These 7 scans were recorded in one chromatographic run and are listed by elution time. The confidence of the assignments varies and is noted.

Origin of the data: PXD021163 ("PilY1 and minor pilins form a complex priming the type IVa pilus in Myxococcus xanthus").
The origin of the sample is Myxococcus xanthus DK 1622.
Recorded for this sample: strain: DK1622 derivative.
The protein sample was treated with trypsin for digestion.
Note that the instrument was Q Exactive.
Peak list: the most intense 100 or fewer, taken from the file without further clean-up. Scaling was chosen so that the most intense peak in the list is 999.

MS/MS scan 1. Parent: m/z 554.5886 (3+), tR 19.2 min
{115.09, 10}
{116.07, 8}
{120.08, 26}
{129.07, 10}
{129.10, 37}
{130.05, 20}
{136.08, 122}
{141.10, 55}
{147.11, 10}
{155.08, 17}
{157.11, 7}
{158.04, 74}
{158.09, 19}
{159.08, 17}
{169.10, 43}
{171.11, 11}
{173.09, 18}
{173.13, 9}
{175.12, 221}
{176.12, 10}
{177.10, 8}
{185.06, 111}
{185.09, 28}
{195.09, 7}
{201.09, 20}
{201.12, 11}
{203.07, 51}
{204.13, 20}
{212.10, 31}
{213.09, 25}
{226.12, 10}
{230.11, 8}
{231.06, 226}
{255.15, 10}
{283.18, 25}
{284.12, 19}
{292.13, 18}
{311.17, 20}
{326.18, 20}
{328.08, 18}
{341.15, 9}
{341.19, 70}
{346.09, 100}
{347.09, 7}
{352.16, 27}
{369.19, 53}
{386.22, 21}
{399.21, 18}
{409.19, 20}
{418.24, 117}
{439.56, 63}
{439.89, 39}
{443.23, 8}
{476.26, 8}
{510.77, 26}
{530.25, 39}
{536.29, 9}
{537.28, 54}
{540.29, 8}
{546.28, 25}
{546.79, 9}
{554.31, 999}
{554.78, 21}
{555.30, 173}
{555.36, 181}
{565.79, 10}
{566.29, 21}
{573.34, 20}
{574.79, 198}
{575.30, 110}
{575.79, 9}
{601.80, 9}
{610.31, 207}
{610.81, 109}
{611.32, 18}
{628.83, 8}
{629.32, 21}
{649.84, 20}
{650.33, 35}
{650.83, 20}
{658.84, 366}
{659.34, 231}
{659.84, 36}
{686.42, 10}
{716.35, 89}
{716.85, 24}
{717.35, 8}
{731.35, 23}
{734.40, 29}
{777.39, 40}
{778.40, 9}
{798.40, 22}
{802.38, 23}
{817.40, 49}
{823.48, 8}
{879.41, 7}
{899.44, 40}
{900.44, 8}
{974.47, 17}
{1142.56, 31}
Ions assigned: none
Rank 1: no reliable match

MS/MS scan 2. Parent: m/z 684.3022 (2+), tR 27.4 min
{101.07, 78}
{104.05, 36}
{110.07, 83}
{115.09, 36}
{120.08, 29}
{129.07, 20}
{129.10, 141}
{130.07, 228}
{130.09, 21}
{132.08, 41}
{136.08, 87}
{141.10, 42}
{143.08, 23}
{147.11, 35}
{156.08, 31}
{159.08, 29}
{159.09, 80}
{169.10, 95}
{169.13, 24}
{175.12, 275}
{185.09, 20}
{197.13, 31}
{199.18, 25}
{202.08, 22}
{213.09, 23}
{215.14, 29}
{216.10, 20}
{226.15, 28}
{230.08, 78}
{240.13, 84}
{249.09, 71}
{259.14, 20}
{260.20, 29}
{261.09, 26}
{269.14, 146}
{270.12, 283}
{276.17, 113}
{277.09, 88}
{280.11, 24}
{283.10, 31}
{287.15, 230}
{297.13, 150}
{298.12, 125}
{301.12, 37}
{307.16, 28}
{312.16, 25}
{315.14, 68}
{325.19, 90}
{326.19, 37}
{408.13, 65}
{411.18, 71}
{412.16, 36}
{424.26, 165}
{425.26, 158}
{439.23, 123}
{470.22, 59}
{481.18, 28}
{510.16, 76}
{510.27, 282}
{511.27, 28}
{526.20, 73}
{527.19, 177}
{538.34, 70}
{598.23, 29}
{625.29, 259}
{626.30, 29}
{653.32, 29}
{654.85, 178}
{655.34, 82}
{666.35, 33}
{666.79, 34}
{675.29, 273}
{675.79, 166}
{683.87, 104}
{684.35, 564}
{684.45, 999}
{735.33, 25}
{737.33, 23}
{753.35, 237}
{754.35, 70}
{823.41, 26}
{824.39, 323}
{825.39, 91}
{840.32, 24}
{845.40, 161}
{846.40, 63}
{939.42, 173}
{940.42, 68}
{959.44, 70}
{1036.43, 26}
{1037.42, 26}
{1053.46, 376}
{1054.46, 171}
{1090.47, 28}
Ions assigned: none
Rank 1: unknown

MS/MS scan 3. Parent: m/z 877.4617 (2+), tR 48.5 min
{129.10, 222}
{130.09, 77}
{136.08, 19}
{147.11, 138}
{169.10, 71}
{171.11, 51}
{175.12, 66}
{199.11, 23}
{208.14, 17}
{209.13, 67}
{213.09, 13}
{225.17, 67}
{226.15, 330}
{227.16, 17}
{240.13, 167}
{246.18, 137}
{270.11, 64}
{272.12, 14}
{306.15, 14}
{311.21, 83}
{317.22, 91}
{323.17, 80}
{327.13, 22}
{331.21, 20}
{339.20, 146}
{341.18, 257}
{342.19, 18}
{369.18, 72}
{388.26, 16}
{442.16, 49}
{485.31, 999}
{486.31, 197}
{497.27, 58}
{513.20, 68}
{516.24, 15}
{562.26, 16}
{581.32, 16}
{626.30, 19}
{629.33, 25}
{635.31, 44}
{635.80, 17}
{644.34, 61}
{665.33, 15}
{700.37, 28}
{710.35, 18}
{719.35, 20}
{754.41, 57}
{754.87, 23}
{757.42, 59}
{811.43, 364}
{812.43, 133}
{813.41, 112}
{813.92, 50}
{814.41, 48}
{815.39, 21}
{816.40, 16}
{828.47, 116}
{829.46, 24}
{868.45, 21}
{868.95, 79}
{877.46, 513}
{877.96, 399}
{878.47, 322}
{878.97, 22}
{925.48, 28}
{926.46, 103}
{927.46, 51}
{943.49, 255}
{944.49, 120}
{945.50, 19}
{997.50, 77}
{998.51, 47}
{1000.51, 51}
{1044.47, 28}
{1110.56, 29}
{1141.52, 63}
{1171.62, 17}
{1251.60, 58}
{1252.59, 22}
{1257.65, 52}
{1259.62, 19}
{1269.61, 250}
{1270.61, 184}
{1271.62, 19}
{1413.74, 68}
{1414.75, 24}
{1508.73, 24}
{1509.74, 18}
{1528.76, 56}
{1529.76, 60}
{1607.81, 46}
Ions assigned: none
Rank 1: no confident match

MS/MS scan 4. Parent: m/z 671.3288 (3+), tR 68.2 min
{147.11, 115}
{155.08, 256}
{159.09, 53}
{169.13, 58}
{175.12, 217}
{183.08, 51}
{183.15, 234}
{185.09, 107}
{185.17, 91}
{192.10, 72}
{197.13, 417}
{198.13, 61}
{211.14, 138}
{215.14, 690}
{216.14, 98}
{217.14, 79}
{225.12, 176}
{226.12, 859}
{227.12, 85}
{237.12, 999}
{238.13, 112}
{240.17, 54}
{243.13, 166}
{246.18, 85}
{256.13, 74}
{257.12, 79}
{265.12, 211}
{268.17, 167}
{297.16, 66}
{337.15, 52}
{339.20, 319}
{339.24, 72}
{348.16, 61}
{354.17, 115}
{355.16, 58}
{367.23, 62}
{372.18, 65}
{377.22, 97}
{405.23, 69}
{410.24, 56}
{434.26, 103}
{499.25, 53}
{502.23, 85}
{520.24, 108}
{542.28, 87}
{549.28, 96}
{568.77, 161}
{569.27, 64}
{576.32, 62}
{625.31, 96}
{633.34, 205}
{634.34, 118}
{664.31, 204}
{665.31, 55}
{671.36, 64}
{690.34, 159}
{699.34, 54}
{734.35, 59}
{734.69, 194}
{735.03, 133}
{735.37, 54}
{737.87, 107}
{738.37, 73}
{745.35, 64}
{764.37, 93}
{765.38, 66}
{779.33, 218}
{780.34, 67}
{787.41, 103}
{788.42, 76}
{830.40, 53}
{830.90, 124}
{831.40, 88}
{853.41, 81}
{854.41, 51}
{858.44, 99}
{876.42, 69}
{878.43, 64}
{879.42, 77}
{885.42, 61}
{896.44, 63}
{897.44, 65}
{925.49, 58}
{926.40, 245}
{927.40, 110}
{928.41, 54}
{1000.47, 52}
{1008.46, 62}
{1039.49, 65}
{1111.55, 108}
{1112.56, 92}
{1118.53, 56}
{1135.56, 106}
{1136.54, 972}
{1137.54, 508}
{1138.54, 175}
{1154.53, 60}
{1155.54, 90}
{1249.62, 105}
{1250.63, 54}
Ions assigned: none
Rank 1: no peptide assigned
Seems to contain ions of: EIELENKFENMGAQMVK (3+, m/z 670.66): y1 147.11, b2 243.13, y2 246.18, b3 372.18, y3 377.22, y5 576.32, y6 633.34, y10 1154.53

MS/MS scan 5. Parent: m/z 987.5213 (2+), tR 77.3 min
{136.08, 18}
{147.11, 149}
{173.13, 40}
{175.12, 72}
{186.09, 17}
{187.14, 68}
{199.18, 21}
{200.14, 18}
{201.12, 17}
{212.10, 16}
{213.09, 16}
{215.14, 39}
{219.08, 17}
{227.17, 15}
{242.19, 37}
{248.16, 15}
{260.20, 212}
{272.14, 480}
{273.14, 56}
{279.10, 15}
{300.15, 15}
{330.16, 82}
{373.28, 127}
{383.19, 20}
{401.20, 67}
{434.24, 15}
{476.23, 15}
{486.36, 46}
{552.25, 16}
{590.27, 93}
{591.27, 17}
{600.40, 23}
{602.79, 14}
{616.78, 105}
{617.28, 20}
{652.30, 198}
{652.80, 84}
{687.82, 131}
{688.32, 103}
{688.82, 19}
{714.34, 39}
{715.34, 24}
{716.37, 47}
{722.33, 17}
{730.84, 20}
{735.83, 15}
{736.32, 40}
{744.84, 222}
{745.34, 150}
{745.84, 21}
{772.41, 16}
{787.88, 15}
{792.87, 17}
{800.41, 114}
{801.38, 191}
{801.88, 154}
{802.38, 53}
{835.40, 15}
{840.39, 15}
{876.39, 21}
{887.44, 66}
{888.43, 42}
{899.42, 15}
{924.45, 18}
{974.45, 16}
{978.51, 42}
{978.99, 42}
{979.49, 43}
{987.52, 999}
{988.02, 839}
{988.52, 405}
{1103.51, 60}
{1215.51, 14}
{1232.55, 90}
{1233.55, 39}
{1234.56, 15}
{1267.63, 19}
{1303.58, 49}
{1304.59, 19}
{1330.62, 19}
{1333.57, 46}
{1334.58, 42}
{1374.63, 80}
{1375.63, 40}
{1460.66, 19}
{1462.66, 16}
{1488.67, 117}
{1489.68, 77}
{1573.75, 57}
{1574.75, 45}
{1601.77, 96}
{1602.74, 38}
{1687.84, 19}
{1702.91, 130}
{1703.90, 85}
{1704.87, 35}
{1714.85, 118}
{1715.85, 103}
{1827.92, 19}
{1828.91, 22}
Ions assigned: none
Rank 1: no peptide assigned

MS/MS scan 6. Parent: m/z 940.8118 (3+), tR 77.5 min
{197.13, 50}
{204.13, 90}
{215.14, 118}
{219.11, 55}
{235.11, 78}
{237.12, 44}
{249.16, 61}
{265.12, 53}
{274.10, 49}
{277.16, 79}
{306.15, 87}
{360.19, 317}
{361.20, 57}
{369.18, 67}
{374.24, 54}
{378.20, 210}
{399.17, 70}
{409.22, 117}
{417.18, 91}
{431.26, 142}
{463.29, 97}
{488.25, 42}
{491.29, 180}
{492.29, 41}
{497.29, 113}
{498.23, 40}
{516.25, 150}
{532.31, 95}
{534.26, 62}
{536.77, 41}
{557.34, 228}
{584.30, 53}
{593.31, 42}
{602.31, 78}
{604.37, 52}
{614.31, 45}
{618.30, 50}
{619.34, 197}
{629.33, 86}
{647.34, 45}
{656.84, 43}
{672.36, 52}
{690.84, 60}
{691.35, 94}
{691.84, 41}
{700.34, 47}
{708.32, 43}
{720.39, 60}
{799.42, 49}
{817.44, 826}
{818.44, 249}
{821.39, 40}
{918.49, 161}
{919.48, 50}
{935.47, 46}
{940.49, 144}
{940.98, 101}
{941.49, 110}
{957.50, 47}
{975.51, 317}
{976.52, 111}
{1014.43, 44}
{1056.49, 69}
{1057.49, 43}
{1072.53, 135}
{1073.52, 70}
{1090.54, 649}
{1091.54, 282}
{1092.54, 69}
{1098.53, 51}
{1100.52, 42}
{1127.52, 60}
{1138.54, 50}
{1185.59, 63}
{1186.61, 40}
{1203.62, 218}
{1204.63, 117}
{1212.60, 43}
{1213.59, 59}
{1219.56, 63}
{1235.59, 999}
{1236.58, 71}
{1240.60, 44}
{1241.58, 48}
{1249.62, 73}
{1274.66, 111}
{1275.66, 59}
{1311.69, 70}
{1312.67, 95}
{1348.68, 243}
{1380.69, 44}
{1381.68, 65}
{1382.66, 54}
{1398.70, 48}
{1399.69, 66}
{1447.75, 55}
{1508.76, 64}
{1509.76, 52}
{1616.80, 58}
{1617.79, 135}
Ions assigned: none
Rank 1: unidentified

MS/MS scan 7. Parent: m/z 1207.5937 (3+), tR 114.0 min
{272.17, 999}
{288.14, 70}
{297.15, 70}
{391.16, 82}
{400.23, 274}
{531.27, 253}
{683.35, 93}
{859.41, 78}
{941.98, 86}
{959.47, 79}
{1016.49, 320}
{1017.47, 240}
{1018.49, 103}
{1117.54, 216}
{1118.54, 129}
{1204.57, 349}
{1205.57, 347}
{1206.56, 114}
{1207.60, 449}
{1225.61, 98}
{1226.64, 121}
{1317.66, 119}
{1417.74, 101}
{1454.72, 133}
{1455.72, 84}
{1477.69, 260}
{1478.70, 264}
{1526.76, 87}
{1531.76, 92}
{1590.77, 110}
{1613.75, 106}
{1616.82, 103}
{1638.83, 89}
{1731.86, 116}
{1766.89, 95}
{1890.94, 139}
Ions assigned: none
Rank 1: no reliable match